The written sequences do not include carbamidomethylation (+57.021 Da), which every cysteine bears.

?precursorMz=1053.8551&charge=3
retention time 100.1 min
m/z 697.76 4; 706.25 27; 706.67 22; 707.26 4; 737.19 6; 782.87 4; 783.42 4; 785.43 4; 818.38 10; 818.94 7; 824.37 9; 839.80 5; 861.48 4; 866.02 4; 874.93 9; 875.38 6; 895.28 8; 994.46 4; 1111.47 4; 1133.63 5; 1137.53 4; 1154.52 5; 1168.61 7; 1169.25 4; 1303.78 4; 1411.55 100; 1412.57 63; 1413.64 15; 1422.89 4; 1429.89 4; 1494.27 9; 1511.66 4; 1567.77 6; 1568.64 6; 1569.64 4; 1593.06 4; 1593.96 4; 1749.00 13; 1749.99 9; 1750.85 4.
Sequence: TELKPIEGIAAAIDGLGVPCCVASSSQMER [90%]
Modifications: only the fixed ones | Theoretical neutral mass: 3158.5410 Da | Share of listed intensity explained: 67% | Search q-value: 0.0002 | Source protein: Hydrolase (CUJ84_Chr004201, A0A2K9Z8V4) | Position in protein: 86-115 | Measured neutral mass: 3158.543 Da
Assigned peaks: y6 737.19 | y7 824.37 | y8 895.28 | y9 994.46 | y10 1154.52 | y12 1411.55 | y12²⁺ 706.25 | y14 1567.77 | b14 1422.89 | b18 1749.00 | b18²⁺ 874.93 | b23²⁺ 1168.61 | b18-H2O²⁺ 866.02 | a7 783.42 | y12 iso1 1412.57 | y14 iso1 1568.64 | b18 iso1 1749.99

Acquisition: Origin (species): Rhizobium cf. leguminosarum. Sample details: material: whole cell lysate; treatment: sulfoquinovose. The enzyme used for digestion was trypsin. MS/MS on LTQ Orbitrap Elite, fragmentation by CID. Fragments were measured at unit resolution, so match them within 0.5 m/z.